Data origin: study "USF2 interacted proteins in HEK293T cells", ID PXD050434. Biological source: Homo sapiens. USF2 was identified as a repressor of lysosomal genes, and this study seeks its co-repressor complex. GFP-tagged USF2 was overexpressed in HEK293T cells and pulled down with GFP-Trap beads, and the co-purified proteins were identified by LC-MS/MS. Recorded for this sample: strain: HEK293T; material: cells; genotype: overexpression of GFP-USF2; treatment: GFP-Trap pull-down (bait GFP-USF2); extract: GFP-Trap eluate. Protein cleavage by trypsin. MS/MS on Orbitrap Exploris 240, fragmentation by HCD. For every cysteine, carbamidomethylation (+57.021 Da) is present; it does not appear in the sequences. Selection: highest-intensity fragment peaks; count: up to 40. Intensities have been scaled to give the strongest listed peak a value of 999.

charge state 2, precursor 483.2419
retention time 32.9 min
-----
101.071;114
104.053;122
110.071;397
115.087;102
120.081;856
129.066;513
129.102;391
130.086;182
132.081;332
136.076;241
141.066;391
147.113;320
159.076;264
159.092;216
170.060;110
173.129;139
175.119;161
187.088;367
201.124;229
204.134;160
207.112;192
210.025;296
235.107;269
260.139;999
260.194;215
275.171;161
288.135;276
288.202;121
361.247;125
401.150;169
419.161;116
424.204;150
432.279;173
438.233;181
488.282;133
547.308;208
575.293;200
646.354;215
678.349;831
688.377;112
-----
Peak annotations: y1 +K (147.113) | y2 +L (260.194) | y3 +T (361.247) | y4 +A (432.279) | y5 +D (547.308) | y6 +M (678.349) | b2 +TW (288.135) | y1-H2O (129.102) | y1-NH3 (130.086) | y7-NH3²⁺ (424.204) | a2 (260.139) | MDAT internal (419.161) | immonium M (104.053) | immonium W (159.092)
Possible sequences:
#1 TWMDATLK - 99%
Monoisotopic mass: 964.4688 Da
Bonds covered: 6 of 7
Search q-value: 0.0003
Organism: Homo sapiens
Termini: one end was not made by the enzyme